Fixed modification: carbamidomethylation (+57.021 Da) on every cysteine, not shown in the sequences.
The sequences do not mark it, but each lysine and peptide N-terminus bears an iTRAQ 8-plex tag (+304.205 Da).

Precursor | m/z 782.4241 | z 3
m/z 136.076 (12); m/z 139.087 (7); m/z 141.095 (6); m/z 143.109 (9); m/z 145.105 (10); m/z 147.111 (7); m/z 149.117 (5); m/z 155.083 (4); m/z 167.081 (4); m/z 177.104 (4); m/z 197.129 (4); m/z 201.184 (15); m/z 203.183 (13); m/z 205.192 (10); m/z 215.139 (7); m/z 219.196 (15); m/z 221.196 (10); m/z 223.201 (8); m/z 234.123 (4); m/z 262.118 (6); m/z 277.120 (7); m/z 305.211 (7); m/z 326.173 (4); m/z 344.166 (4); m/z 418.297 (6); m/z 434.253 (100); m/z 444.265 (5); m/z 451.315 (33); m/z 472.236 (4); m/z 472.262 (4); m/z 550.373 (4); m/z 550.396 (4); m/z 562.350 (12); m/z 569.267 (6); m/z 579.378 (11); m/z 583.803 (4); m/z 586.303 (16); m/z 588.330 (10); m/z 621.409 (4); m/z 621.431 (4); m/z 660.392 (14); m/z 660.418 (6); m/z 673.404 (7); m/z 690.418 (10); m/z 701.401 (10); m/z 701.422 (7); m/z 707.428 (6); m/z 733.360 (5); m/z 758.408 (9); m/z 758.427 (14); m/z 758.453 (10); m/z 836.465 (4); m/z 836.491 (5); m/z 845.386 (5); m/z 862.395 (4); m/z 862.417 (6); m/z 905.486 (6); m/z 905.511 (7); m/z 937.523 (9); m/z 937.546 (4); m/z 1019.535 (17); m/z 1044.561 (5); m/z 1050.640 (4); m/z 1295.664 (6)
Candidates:
1. EPGLGFNFELTEQQK | firm, 99%
Modifications: only the fixed ones
Precursor error: -0.8 ppm
Share of listed intensity explained: 47%
Backbone bonds with an ion: 12 of 14
From protein: Medium-chain specific acyl-CoA dehydrogenase, mitochondrial (ALDH1A3, A0ABI7Y1A1)
Species: Felis catus
Precursor neutral mass: 2344.250 Da
Order not shown by the fragments: P2-G3, F8-E9
Peak assignments:
b1	434.253
y1	451.315
b7	1019.535
b5	758.427
y2-NH3	562.350
y2	579.378
b3	588.330
y3-NH3	690.418
y5	937.523
intact tag	305.211
b6	905.511
b4	701.422
internal-LT	215.139
internal-FN	262.118
y3	707.428
b9	1295.664
internal-LT-H2O	197.129
y4	836.465
internal-FN-CO	234.123
internal-LTEQ	472.236
internal-PG	155.083

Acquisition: Taxonomy: Felis catus. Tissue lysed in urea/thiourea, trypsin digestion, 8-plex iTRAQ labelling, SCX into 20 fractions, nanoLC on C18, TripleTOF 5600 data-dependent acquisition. Experimental condition: time: 7 days post-infection. Digested with trypsin. Measurements were performed with TripleTOF 5600 as the instrument.